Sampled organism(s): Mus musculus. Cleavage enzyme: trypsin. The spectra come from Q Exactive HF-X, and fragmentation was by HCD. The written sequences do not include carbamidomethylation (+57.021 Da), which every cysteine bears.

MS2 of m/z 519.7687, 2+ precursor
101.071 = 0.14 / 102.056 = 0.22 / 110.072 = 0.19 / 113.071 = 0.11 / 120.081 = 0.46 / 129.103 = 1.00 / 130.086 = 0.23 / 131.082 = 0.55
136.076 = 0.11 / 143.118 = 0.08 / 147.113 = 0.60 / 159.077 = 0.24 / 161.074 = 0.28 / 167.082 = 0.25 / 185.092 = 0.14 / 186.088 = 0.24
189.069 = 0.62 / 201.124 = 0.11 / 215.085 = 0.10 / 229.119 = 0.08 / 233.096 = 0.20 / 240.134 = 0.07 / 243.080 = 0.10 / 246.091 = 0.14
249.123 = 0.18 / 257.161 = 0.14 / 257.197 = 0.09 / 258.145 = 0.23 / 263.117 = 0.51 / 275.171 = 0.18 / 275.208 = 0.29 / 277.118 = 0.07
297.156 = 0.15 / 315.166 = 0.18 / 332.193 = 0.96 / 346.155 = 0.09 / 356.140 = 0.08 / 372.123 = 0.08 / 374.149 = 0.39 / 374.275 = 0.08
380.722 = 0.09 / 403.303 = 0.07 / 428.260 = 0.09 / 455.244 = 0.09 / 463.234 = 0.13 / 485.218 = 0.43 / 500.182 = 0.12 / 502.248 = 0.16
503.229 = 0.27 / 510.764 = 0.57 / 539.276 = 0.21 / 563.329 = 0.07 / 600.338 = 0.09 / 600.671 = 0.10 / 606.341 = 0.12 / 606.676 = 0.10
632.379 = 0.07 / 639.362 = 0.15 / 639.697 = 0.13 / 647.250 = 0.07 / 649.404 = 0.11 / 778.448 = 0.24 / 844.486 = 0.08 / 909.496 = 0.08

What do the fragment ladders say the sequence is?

A neutral mass of 1037.523 Da follows from the precursor at m/z 519.7687 with charge 2+.

y ladder, read from the C-terminal end, beginning with water plus a proton (19.018):
y1 147.113: +128.095 = K
y2 275.208: +128.095 = K
y3 374.275: +99.067 = V
y5 649.404: +275.129 = a gap that may be F + Q, or K + M(+15.99) (this step gives no order)
y6 778.448: +129.044 = E
y7 909.496: +131.048 = M
From the final y ion to the whole peptide (MH+): 129.03 = E

Reading, N- to C-terminus: EME(275.129 Da)VKK (unresolved stretches are given as masses).

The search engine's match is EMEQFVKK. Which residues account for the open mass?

- QF: calculated 275.127, observed 275.129
The whole peptide comes to 1037.522 Da, against 1037.523 measured.

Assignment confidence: high
Assigned peaks: y1+ 147.113, y2+ 275.208, y3+ 374.275, y5+ 649.404, y6+ 778.448, y7+ 909.496, y7++ 455.244, y1-H2O+ 129.103, y1-NH3+ 130.086, y2-H2O+ 257.197, y5-NH3+ 632.379, y6-H2O++ 380.722, b2-H2O+ 243.080, b3-H2O+ 372.123, b4-H2O+ 500.182, b5-H2O+ 647.250, a1+ 102.056, a2+ 233.096, p-H2O++ 510.764, immonium Q 101.071, immonium F 120.081